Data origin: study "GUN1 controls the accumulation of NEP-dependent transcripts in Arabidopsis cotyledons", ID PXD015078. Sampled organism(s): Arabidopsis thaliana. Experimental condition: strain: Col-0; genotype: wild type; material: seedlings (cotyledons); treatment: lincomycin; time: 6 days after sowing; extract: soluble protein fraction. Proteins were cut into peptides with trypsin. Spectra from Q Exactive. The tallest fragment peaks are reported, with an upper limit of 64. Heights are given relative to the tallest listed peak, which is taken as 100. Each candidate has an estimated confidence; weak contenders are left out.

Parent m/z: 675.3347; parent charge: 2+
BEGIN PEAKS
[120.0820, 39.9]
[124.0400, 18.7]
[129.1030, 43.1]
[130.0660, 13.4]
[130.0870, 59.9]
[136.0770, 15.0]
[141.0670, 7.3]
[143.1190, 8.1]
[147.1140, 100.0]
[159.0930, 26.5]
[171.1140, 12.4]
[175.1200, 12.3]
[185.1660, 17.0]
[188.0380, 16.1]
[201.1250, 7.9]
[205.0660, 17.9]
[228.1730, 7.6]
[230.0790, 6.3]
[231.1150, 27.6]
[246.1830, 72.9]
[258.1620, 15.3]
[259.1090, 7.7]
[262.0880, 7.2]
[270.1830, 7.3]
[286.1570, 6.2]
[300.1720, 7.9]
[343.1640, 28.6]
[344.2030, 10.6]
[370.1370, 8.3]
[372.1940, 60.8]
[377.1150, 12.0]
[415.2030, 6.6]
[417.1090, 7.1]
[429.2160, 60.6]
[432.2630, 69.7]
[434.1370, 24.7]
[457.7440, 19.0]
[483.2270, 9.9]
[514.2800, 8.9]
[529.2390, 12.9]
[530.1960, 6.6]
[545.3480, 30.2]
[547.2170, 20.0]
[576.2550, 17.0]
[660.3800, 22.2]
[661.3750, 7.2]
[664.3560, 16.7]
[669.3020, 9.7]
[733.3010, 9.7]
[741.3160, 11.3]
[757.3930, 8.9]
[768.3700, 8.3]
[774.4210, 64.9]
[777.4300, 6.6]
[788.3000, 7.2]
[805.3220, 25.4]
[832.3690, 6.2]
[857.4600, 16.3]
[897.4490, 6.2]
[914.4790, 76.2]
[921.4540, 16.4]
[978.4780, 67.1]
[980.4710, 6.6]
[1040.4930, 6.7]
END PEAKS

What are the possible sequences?
[Gln->pyro-Glu]-QFLGM[Oxidation]NDLWVK
Reliability: 99%

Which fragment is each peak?
147.1140 is y1, 246.1830 is y2, 432.2630 is y3, 545.3480 is y4, 660.3800 is y5, 774.4210 is y6, 921.4540 is y7, 978.4780 is y8, 259.1090 is b2, 372.1940 is b3, 429.2160 is b4, 576.2550 is b5, 805.3220 is b7, 129.1030 is y1-H2O, 130.0870 is y1-NH3, 228.1730 is y2-H2O, 757.3930 is y6-NH3, 857.4600 is y7-CH4SO, 914.4790 is y8-CH4SO, 788.3000 is b7-NH3, 1040.4930 is b9-CH4SO, 231.1150 is a2, 344.2030 is a3, 143.1190 is int(LG-CO), 171.1140 is int(LG), 205.0660 is int(GM[Oxidation]), 230.0790 is int(ND), 258.1620 is int(WV-CO), 262.0880 is int(M[Oxidation]N), 286.1570 is int(WV), 300.1720 is int(LW), 343.1640 is int(NDL), 377.1150 is int(M[Oxidation]ND), 415.2030 is int(DLW), 434.1370 is int(GM[Oxidation]ND), 120.0820 is imm(F), 159.0930 is imm(W)

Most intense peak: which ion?
Ion y1 is the peak at m/z 147.1140: the last residue (K), charge 1+.

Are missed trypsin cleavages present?
No, none.

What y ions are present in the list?
y1, y2, y3, y4, y5, y6, y7 and y8.

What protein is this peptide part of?
Threonine synthase 1, chloroplastic (TS1, Q9S7B5), residues 182 to 192 (not unique: other genes encoding it, 1).